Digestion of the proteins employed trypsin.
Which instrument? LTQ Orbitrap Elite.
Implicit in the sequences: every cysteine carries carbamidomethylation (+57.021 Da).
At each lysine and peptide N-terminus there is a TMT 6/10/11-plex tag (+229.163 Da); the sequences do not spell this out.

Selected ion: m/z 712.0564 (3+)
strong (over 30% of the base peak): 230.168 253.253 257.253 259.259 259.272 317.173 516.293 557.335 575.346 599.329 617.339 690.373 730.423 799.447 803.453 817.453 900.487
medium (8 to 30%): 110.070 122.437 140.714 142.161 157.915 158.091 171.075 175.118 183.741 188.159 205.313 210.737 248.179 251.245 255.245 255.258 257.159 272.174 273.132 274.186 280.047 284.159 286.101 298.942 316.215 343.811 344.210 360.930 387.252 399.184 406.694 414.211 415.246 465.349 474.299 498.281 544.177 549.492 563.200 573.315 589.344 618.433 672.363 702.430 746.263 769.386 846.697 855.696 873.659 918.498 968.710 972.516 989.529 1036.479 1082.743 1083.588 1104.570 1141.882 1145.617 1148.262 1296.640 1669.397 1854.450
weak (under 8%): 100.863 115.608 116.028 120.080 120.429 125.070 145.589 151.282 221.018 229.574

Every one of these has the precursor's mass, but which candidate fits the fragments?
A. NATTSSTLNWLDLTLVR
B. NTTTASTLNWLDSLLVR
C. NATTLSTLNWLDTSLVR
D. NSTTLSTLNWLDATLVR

Best fit: C

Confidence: 0.99
Matched peaks:
  158.091 y1-NH3+
  175.118 y1+
  230.168 intact tag
  257.159 y2-NH3+
  274.186 y2+
  316.215 a1+
  344.210 b1+
  387.252 a2+
  414.211 int. LNW
  415.246 b2+
  474.299 y4+
  498.281 b3-H2O+
  516.293 b3+
  557.335 y5-H2O+
  575.346 y5+
  589.344 a4+
  599.329 b4-H2O+
  617.339 b4+
  672.363 y6-H2O+
  690.373 y6+
  702.430 a5+
  730.423 b5+
  799.447 b6-H2O+
  803.453 y7+
  817.453 b6+
  900.487 b7-H2O+
  918.498 b7+
  972.516 y8-NH3+
  989.529 y8+
  1145.617 b9+